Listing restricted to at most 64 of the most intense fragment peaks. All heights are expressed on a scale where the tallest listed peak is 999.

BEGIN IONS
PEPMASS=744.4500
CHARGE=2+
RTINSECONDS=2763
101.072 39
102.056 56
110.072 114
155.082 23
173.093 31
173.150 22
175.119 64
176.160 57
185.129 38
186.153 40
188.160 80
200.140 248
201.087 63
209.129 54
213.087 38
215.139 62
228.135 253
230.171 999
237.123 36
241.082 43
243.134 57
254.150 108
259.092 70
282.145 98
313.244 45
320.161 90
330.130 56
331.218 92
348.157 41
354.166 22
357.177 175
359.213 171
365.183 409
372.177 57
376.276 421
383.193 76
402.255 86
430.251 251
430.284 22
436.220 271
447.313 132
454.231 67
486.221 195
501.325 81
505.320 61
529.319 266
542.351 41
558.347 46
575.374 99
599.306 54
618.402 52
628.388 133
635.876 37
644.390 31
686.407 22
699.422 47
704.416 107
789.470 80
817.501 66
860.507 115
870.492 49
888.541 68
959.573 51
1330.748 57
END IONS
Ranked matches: {"(tmt)-EAVVAGNLEK(tmt)": 0.99}
Theoretical neutral mass: 1486.8761 Da; Mass error: +6.3 ppm; Intensity explained: 50%; Cleavages seen: 8 of 9; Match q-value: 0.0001; Observed mass: 1486.885 Da
Ion assignments: [(230.17, "whole tag"), (376.28, "y1"), (529.32, "b3"), (228.14, "VAG internal"), (430.25, "b2"), (357.18, "NLE internal"), (359.21, "b1"), (628.39, "b4"), (860.51, "y6"), (331.22, "a1"), (402.26, "a2"), (501.33, "a3"), (789.47, "y5"), (505.32, "y2"), (102.06, "imm E"), (618.40, "y3"), (959.57, "y7"), (870.49, "b7"), (699.42, "b5")]

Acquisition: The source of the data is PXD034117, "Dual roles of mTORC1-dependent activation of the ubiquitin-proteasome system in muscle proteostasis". The sample derives from Mus musculus. Cleaved with trypsin. Note that the instrument was Q Exactive HF.